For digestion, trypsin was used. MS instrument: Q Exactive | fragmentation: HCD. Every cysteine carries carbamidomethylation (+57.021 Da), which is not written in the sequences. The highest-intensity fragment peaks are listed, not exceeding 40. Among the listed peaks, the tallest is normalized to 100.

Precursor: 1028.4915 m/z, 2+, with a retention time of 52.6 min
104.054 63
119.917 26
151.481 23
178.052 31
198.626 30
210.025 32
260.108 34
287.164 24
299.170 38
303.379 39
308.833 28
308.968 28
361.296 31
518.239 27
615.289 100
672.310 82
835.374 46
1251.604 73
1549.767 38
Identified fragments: {"y5": 518.24, "y6 +P": 615.29, "y7 +G": 672.31, "y8 +Y": 835.37, "y12": 1251.60, "immonium M": 104.05}
Plausible peptides:
- FGMQ[Deamidated]PSRGVLFYGPPGCGK - leaning, 70%
- FGMQPSRGVLFYGPPGCGK selected as M+1 - doubtful, 5%
Observed mass: 2054.968 Da